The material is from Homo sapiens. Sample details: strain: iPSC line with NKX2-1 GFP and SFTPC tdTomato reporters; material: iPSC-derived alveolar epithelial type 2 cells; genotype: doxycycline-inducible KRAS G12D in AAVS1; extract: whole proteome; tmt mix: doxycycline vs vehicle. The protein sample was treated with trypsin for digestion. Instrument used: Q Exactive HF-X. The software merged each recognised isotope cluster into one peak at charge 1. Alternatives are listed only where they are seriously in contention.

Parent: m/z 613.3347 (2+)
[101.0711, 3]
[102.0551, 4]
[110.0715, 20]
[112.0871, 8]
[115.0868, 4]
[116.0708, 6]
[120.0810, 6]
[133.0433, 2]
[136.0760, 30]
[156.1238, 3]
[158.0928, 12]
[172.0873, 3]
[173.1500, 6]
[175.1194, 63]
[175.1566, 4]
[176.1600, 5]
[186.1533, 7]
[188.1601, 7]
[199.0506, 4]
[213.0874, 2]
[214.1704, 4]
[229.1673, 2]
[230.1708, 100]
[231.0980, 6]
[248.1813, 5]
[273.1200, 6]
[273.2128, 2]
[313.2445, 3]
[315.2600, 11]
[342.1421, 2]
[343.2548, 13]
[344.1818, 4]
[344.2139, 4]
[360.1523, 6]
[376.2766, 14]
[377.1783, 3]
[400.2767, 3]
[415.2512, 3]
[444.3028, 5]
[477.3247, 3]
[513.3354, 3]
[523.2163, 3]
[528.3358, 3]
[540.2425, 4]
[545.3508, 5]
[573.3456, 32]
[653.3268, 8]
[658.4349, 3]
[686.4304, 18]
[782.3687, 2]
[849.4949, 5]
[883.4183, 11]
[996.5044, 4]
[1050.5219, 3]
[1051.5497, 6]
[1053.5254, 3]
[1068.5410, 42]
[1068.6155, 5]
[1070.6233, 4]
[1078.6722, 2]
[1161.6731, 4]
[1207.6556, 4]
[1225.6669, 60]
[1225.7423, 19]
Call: [TMT6plex]-LTEIYSDR [0.99]
Modified residues: a TMT 6/10/11-plex tag on the N-terminus | Calculated monoisotopic mass: 1224.6553 Da | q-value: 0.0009 | Species: Homo sapiens
Fragment assignments: 175.1194 [y1] | 377.1783 [y3] | 540.2425 [y4] | 653.3268 [y5] | 782.3687 [y6] | 883.4183 [y7] | 343.2548 [b1] | 444.3028 [b2] | 573.3456 [b3] | 686.4304 [b4] | 849.4949 [b5] | 1051.5497 [b7] | 158.0928 [y1-NH3] | 273.1200 [y2-NH3] | 360.1523 [y3-NH3] | 523.2163 [y4-NH3] | 315.2600 [a1] | 545.3508 [a3] | 658.4349 [a4] | 1225.6669 [precursor] | 344.1818 [internal TEI] | 102.0551 [imm. E] | 112.0871 [imm. R-NH3] | 136.0760 [imm. Y] | 230.1708 [intact tag]